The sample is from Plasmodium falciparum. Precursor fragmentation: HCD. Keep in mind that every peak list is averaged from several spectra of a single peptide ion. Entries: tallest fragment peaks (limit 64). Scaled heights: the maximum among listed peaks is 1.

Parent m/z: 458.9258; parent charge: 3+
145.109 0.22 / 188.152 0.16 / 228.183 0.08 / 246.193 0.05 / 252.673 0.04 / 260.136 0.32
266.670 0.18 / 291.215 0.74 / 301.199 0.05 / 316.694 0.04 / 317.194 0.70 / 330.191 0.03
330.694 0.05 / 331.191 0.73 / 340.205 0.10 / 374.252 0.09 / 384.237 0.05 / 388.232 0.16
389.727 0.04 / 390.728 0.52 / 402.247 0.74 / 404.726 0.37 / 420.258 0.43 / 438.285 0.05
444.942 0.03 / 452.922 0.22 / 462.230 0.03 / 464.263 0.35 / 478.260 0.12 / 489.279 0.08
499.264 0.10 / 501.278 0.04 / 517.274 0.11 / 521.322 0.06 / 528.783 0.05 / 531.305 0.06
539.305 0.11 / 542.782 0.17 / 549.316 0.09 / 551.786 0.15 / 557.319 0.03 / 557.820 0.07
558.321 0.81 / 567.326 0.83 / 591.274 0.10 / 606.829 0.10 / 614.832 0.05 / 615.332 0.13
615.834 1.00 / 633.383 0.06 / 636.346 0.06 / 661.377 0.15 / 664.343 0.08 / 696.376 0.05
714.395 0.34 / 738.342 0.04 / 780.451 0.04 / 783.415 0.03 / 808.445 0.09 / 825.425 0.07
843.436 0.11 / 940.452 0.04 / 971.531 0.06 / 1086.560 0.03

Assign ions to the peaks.
291.215 y1, 420.258 y2, 567.326 y3, 714.395 y4, 843.436 y5, 558.321 y6^2, 260.136 b1, 266.670 b2^2, 661.377 b3, 331.191 b3^2, 808.445 b4, 404.726 b4^2, 478.260 b5^2, 542.782 b6^2, 402.247 y2-H2O, 549.316 y3-H2O, 696.376 y4-H2O, 825.425 y5-H2O, 633.383 a3, 780.451 a4, 452.922 precursor-H2O^3, 145.109 tag ion

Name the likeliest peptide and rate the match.
(+144.10)-DK(+144.10)EFFEK(+144.10) - 0.99

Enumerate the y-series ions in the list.
y1, y2, y3, y4, y5 and y6.

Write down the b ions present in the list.
b1, b2, b3, b4, b5 and b6.

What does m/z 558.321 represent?
The signal at m/z 558.321 is annotated y6^2: the last 6 residues (KEFFEK), charge 2+.